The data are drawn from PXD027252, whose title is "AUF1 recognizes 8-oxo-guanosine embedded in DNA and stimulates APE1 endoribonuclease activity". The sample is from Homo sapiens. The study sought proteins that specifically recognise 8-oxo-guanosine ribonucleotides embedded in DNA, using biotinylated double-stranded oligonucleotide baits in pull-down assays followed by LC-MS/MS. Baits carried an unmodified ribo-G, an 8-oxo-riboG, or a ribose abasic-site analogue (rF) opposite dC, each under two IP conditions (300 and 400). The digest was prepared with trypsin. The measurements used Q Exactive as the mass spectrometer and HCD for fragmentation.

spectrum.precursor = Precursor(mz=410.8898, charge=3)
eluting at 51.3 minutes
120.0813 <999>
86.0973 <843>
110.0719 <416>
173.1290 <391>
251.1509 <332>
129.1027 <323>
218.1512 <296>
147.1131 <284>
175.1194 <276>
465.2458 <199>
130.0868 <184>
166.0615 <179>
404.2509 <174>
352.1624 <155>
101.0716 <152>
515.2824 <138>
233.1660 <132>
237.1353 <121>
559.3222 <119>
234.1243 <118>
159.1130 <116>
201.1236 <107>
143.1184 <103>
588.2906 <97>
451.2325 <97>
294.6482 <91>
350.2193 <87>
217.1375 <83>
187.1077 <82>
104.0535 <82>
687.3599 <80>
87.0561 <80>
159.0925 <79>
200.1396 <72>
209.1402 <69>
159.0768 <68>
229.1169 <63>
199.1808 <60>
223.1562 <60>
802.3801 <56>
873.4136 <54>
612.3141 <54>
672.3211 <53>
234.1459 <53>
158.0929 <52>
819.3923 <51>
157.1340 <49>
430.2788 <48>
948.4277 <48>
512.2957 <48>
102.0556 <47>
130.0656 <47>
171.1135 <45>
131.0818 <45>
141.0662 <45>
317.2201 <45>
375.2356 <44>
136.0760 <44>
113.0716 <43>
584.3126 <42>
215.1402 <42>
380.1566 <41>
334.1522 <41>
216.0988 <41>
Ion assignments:
F immonium 120.0813
L/I immonium 86.0973
H immonium 110.0719
b2 251.1509
y1-H2O 129.1027
y2 218.1512
y1 147.1131
b4 465.2458
y1-NH3 130.0868
y4 404.2509
int HVD 352.1624
Q immonium 101.0716
y5-NH3 515.2824
int HV 237.1353
y3++ 159.1130
y2-NH3 201.1236
int VA-CO 143.1184
b3 350.2193
int SV 187.1077
y2-H2O 200.1396
int HV-CO 209.1402
a2 223.1562
b5 612.3141
int VA 171.1135
y3 317.2201
int SQ 216.0988
Top hit: IHVDFSQSVAK
Match probability: 0.99
Other possibilities: nothing close
Elemental formula: C55H87N15O17
Calculated mass: 1229.6404 Da
Explained intensity: 64%
From protein: Peptidyl-prolyl cis-trans isomerase-like 4 (PPIL4, Q8WUA2)
Measured neutral mass: 1229.648 Da
Order taken from the database: I1-H2, S6-Q7